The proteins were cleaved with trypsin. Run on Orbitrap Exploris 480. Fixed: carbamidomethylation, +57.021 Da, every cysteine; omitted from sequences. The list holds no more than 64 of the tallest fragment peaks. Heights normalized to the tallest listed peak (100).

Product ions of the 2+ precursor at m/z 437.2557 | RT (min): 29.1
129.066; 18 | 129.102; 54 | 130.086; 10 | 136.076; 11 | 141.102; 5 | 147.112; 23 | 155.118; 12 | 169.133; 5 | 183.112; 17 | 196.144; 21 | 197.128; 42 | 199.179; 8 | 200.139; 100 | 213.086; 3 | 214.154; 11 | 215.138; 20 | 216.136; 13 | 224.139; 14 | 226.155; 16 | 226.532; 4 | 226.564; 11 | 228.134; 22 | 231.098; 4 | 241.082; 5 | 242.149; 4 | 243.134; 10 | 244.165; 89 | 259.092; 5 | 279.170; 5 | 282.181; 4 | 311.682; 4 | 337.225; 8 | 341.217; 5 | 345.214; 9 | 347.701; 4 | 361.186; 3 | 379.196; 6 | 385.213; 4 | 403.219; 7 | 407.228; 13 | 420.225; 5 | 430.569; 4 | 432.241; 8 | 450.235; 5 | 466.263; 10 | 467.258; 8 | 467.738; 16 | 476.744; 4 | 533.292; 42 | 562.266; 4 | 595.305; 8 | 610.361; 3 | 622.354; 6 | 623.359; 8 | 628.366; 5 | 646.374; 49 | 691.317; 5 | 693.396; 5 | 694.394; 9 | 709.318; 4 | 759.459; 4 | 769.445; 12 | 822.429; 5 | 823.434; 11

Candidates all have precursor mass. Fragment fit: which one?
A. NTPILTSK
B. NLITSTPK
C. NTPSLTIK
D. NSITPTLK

It's B: NLITSTPK. The b and y ion matches total 2 for A, 9 for B, 2 for C and 2 for D.

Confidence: confident
Peak labels:
| m/z | ion |
|---|---|
| 129.102 | y1-H2O |
| 130.086 | y1-NH3 |
| 147.112 | y1 |
| 197.128 | int IT-H2O |
| 200.139 | a2 |
| 215.138 | int IT |
| 226.155 | y2-H2O |
| 228.134 | b2 |
| 244.165 | y2 |
| 341.217 | b3 |
| 345.214 | y3 |
| 403.219 | int ITST |
| 432.241 | y4 |
| 533.292 | y5 |
| 628.366 | y6-H2O |
| 646.374 | y6 |
| 759.459 | y7 |
Further peaks fit a co-eluting peptide: QIIEEASKYPK [z=3] - b2 242.149, y3 407.228, y5 622.354, y6 693.396, y7 822.429